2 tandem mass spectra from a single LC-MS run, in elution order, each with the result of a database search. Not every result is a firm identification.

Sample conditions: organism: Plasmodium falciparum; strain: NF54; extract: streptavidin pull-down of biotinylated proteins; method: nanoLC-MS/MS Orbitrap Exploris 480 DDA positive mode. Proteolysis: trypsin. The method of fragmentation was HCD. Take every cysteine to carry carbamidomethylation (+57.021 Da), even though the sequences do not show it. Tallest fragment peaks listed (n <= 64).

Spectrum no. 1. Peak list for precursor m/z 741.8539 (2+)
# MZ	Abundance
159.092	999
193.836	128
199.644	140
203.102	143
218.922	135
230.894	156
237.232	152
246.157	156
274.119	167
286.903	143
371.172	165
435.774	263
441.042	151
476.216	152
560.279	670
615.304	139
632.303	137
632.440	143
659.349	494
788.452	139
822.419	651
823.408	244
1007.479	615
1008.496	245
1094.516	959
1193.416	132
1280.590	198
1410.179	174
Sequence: unassigned

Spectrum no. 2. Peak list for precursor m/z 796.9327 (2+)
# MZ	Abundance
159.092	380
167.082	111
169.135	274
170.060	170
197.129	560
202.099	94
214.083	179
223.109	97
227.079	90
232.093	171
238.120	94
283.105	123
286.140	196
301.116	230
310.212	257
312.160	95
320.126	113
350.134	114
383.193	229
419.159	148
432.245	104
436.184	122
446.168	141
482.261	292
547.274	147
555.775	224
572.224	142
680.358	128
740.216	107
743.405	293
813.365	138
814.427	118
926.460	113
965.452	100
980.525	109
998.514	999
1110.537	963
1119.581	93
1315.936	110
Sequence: unassigned